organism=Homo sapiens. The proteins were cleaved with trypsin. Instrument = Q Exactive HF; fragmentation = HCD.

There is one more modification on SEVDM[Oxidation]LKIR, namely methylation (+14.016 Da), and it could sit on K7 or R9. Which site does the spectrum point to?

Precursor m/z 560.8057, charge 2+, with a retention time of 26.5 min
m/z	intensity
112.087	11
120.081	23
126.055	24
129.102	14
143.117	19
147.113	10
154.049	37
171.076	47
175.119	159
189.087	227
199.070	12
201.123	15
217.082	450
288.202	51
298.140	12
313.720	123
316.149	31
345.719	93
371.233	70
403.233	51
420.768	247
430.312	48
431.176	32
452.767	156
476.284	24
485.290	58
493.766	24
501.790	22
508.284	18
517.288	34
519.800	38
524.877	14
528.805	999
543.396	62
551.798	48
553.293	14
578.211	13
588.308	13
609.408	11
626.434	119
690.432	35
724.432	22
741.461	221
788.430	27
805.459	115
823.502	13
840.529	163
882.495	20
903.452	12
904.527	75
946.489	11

Supporting ion data: y1 at 175.119, y2 at 288.202 and b8 at 946.489. Fit: K7, not R9. Modified at K7: SEVDM[Oxidation]LK[Methyl]IR.

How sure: probable
Peak identities: imm. R-NH3 (112.09) | y1 (175.12) | a2 (189.09) | b2-H2O (199.07) | b2 (217.08) | y2 (288.20) | b3-H2O (298.14) | y5-CH4SO 2+ (313.72) | b3 (316.15) | y5 2+ (345.72) | y6-CH4SO 2+ (371.23) | y6 2+ (403.23) | y7-CH4SO 2+ (420.77) | y3 (430.31) | b4 (431.18) | y7 2+ (452.77) | y8-CH4SO 2+ (485.29) | y8-H2O 2+ (508.28) | y8 2+ (517.29) | prec-CH4SO 2+ (528.81) | y4 (543.40) | prec-H2O 2+ (551.80) | b5 (578.21) | y5-CH4SO (626.43) | y5 (690.43) | y6-CH4SO (741.46) | y6-NH3 (788.43) | y6 (805.46) | y7-CH4SO (840.53) | b8-CH4SO (882.50) | y7 (904.53) | b8 (946.49)